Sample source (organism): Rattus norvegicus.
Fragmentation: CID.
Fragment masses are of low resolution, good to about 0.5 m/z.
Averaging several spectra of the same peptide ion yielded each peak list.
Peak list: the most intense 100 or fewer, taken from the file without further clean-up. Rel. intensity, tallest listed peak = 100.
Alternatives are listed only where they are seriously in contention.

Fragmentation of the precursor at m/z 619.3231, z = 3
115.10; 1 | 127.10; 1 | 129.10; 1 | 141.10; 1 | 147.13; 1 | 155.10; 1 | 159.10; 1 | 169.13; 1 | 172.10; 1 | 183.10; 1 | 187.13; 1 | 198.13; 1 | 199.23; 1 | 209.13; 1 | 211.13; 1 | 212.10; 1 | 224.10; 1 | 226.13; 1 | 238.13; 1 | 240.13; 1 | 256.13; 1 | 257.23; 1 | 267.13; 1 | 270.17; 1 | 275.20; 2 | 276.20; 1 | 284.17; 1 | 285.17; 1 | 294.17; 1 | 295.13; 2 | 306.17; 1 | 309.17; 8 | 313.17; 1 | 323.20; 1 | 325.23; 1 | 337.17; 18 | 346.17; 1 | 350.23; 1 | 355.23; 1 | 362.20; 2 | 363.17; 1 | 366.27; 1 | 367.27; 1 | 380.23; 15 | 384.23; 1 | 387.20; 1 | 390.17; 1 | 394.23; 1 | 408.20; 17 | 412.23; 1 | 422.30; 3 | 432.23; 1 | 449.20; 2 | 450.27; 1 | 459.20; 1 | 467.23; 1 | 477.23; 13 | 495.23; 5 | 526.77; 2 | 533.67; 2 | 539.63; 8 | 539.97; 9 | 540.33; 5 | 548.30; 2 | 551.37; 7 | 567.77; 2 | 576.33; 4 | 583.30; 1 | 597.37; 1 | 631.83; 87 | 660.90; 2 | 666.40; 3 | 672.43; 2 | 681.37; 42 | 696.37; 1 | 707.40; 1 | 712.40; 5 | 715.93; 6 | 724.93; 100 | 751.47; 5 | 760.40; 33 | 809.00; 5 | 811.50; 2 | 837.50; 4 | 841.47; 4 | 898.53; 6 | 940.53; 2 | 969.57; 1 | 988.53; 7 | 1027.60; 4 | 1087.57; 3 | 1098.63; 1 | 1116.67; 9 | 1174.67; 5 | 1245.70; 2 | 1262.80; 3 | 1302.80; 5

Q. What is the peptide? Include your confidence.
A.
1. Q[-17.0265]AGPASVPLRTEDEFKK - 99%

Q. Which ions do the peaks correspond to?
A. 422.30 y3, 551.37 y4, 666.40 y5, 526.77 y8(2+), 1262.80 y10, 631.83 y10(2+), 681.37 y11(2+), 724.93 y12(2+), 760.40 y13(2+), 809.00 y14(2+), 539.97 y14(3+), 837.50 y15(2+), 337.17 b4, 408.20 b5, 495.23 b6, 672.43 y11-18(2+), 715.93 y12-18(2+), 751.47 y13-18(2+), 477.23 b6-18, 576.33 b7-18, 309.17 a4, 380.23 a5

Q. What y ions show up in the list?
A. y3, y4, y5, y8, y10, y11, y12, y13, y14 and y15.

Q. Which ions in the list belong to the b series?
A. b4, b5 and b6.

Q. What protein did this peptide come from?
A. Protein disulfide-isomerase A3 (Pdia3, P11598), residues 131 to 147.